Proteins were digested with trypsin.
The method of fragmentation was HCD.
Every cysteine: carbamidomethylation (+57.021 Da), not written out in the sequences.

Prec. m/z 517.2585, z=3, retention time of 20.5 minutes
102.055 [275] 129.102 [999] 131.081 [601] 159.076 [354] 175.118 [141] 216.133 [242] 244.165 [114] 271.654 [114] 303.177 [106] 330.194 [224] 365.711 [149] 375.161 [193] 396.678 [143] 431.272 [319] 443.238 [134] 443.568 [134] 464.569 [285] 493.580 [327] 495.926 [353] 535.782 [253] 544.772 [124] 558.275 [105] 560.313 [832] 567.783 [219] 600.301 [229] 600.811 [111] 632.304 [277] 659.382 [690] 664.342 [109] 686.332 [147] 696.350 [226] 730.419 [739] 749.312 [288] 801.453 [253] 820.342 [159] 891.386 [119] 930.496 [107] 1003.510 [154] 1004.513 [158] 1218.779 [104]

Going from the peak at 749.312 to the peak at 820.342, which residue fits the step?
The observed gap, 71.030, agrees with the residue mass of alanine (A), 71.037.

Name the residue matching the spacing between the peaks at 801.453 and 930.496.
That is a gap of 129.043, so it matches glutamate (E) (residue mass 129.043).

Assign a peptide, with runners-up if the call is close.
ASKEGM[Oxidation]EAAVEKQR
Assignment confidence: very high, 99%

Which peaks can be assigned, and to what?
mz,ion
102.055,imm(E)
131.081,a2+
159.076,b2+
175.118,y1+
216.133,int(SK)
271.654,y4-H2O++
303.177,y2+
330.194,y5++
365.711,y6++
375.161,b7++
431.272,y3+
464.569,y12+++
493.580,y13+++
495.926,prec-CH4SO+++
535.782,y10-CH4SO++
560.313,y4+
567.783,y10++
600.301,y11-CH4SO++
632.304,y11++
659.382,y5+
696.350,y12++
730.419,y6+
749.312,b7+
801.453,y7+
820.342,b8+
891.386,b9+
930.496,y8+